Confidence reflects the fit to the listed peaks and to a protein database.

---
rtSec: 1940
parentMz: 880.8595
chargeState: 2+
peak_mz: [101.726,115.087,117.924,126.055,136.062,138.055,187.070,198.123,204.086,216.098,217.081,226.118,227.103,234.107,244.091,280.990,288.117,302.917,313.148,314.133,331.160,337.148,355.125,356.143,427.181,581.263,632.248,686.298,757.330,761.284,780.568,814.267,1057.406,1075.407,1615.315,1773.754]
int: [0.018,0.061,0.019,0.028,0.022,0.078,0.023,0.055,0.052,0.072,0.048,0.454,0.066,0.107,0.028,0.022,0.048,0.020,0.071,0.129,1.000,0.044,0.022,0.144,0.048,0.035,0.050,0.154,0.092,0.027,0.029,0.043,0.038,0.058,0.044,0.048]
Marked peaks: y(3)+ at 331.160, internal-PQ at 226.118, y(6)+ at 686.298, internal-PEE at 356.143, y(3)-NH3+ at 314.133, y(2)+ at 234.107, y(7)+ at 757.330, y(2)-H2O+ at 216.098, y(3)-H2O+ at 313.148, internal-PE at 227.103, b(12)+ at 1075.407, internal-PQ-CO at 198.123, b(7)+ at 632.248, internal-EAPE at 427.181, b(3)+ at 288.117, y(2)-NH3+ at 217.081, b(12)-H2O+ at 1057.406, internal-EGG at 244.091, b(8)+ at 761.284, internal-AD at 187.070
Sequences that fit:
1) TADSAGEEGGEAPEEPQS | 0.90
PTMs: none
Monoisotopic mass: 1759.7020 Da
Intensity explained: 82%
Cleavages seen: 7 of 17
From protein: 14-3-3 protein sigma (Sfn, O70456)
Measured neutral mass: 1759.704 Da

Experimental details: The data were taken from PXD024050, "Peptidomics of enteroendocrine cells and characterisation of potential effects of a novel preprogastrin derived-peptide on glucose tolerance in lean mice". Source organism: Mus musculus. The spectra come from peptides that were not subjected to protease digestion. MS instrument: Q Exactive.